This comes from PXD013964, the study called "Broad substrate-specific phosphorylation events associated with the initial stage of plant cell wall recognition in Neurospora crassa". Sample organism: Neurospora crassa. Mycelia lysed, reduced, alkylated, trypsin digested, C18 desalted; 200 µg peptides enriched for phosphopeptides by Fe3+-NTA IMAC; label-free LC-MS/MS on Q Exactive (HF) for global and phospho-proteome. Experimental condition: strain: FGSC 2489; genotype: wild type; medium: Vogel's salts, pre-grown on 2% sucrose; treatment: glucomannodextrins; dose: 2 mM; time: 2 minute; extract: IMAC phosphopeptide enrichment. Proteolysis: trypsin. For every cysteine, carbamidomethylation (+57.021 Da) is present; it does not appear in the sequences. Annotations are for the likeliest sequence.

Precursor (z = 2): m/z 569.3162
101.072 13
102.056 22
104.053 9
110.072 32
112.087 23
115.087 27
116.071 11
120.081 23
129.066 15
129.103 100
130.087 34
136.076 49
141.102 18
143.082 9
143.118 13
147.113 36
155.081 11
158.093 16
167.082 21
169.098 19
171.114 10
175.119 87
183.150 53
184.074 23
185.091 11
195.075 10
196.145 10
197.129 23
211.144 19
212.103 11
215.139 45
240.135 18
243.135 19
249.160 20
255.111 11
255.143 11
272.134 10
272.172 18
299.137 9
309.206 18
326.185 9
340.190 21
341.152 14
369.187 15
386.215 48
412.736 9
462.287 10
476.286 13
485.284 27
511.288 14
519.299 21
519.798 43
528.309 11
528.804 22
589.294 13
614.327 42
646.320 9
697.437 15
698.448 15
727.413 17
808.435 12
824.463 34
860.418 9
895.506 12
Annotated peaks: 175.119 = y1, 386.215 = y4, 485.284 = y5, 614.327 = y6, 727.413 = y7, 824.463 = y8, 412.736 = y8++, 895.506 = y9, 243.135 = b2, 158.093 = y1-NH3, 272.134 = y3-NH3, 369.187 = y4-NH3, 102.056 = a1, 215.139 = a2, 212.103 = int(PGG), 340.190 = int(PIE), 112.087 = imm R-NH3
Peptide call: EIAPIEVPGGR [0.99]
Modifications: none
Matched intensity: 33%
Bonds covered: 7 of 10
Species: Neurospora crassa
Precursor neutral mass: 1136.618 Da
Order not fixed by the main ion series: E1-I2, P8-G10